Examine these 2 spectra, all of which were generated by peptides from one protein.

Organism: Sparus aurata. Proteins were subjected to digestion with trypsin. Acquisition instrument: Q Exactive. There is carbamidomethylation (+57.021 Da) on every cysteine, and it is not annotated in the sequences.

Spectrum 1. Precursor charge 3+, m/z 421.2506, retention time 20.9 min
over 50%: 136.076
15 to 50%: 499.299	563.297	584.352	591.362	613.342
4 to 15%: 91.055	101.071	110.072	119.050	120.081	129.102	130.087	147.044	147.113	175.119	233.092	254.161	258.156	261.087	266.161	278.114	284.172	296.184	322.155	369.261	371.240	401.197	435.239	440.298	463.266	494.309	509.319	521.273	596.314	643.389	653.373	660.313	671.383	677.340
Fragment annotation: 110.072: immonium H, 129.102: y1-H2O, 130.087: y1-NH3, 147.113: y1, 266.161: y2-H2O, 284.172: y2, 296.184: y5++, 369.261: b3, 440.298: b4, 494.309: y4, 509.319: b5-H2O, 584.352: b6, 591.362: y5, 643.389: a7, 653.373: b7-H2O, 671.383: b7
Top candidate: RLVASGSPPIHK (very high, 99%)

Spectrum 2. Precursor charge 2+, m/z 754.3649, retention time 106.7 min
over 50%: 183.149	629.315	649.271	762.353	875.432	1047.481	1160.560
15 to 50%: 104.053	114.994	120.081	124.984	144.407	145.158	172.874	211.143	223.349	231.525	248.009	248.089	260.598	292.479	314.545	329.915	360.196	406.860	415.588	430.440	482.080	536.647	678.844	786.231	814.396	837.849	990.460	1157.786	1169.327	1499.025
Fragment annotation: 360.196: y3, 629.315: y11++, 649.271: y5, 762.353: y6, 875.432: y7, 990.460: y8, 1047.481: y9, 1160.560: y10
Top candidate: YSPLGDLLCEQGR (very high, 99%)

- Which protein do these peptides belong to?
  Peroxisomal bifunctional enzyme (EHHADH, A0A671Z256).

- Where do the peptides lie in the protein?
  YSPLGDLLCEQGR (554-566), RLVASGSPPIHK (696-707).

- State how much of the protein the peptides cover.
  25 of 719 residues, which is 3%.